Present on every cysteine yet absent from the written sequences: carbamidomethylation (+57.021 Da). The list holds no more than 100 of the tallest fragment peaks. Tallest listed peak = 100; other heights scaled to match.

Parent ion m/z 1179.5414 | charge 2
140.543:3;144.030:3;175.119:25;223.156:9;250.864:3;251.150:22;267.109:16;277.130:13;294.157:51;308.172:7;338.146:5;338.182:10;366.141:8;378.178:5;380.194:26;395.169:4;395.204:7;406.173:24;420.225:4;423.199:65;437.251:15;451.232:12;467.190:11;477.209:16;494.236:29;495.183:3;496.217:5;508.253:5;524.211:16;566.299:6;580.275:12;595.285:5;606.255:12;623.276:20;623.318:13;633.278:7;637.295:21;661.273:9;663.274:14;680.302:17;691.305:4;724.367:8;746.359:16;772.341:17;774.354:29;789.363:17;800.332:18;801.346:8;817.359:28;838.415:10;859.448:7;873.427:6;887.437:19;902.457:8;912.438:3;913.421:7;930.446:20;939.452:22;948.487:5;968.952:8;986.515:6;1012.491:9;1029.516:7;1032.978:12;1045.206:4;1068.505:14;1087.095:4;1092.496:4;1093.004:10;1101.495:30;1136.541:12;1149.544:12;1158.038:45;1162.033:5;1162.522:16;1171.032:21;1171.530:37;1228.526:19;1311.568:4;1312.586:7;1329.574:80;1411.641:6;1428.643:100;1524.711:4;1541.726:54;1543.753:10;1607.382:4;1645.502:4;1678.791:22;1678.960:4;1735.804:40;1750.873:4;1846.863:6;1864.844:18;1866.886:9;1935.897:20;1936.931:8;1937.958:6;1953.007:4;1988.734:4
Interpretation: (carb)-LHEAEGHIVTCETNTGEVYR, confident, 99%
Modifications: carbamylation on the N-terminus
Theoretical neutral mass: 2357.0706 Da
Precursor mass error: -1.0 ppm
Protein match: Small nuclear ribonucleoprotein Sm D3 (SNRPD3, P62318)
Position in protein: 10-29
Neutral mass: 2357.068 Da
Residues the ladder does not order: none
Ion assignments: {"y12": 1428.643, "y11": 1329.574, "b3": 423.199, "y13": 1541.726, "b2": 294.157, "parent-NH3^2+ isotope": 1171.530, "y19^2+": 1101.495, "b4": 494.236, "b7": 817.359, "y1": 175.119, "y8": 939.452, "y14": 1678.791, "internal-HI": 251.150, "parent-NH3^2+": 1171.032, "b8": 930.446, "b5": 623.276, "y17": 1935.897, "y10": 1228.526, "y16": 1864.844, "a7": 789.363, "b6": 680.302, "internal-HE": 267.109, "y3": 437.251, "y9": 1068.505, "y5": 623.318, "y10-NH3^2+": 606.255, "y18^2+": 1032.978, "internal-HEAE": 467.190, "y2": 338.182, "y7": 838.415, "internal-HI-CO": 223.156, "y6": 724.367, "internal-GHI": 308.172, "a3": 395.204, "b9": 1029.516, "y4": 566.299, "y16-H2O": 1846.863, "a5": 595.285, "internal-HEA": 338.146, "internal-AEGH": 395.169, "b19^2+": 1092.496, "y3-NH3": 420.225, "y13-NH3": 1524.711, "y11-H2O": 1311.568, "b8-H2O": 912.438}

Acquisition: The sample was obtained from Homo sapiens. The sample: clinical group: histologically normal; time: adult; material: monocytes; extract: basic reversed-phase peptide fractionation; method: basic reversed-phase fractionation, LTQ Orbitrap Elite; fraction: 24. Fragmentation was carried out by HCD.